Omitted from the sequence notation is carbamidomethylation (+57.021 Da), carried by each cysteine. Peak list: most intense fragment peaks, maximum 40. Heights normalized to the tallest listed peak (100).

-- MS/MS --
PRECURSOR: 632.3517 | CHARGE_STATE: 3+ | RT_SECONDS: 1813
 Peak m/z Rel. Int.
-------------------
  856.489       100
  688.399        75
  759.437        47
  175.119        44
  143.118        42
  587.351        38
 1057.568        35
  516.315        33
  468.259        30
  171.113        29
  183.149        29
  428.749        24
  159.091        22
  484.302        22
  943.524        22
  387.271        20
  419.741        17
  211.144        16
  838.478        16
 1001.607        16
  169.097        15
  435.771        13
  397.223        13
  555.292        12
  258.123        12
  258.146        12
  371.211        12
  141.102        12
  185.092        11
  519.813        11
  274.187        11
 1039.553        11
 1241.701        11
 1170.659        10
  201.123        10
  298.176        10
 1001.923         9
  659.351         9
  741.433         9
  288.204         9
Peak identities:
- 175.12: y1 +R
- 288.20: y2 +I
- 387.27: y3 +V
- 516.32: y4 +E
- 587.35: y5 +A
- 688.40: y6 +T
- 759.44: y7 +A
- 856.49: y8 +P
- 428.75: y8++
- 943.52: y9 +S
- 1057.57: y10 +N
- 1170.66: y11 +I
- 171.11: b2 +GL
- 258.15: b3 +S
- 838.48: b8
- 1039.55: b10 +NS
- 741.43: y7-H2O
- 419.74: y8-H2O++
- 143.12: a2
- 141.10: internal PA-CO
- 169.10: internal PA
- 183.15: internal PI-CO
- 185.09: internal SP
- 201.12: internal LS
- 211.14: internal PI
- 258.12: internal WA
- 298.18: internal LSP
- 371.21: internal IWA
- 397.22: internal PIW
- 468.26: internal PIWA
- 159.09: Imm-W
Peptide call: GLSPIWAINSPATAEVIR, very high, 99%
Modified residues: none; Precursor error: +1.1 ppm; Explained intensity: 87%; Backbone bonds with an ion: 13 of 17; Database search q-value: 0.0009; Precursor neutral mass: 1894.033 Da

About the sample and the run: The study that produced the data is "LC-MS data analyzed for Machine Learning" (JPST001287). The sample was sourced from Mus musculus. Method study using machine learning to classify true peptide chromatographic peaks versus noise in LC-MS/MS data. Tryptic digests of a single mouse liver were analysed unlabelled for algorithm training and evaluation, and as a 1:1 mixture of light and heavy dimethyl-labelled peptides for a quantitative test. Recorded for this sample: strain: C57BL/6; material: liver; health: healthy adult male; extract: tryptic and Lys-C peptides; mix: light and heavy dimethyl-labelled liver digest 1:1. The digest was prepared with trypsin. The measurements were made on Q Exactive.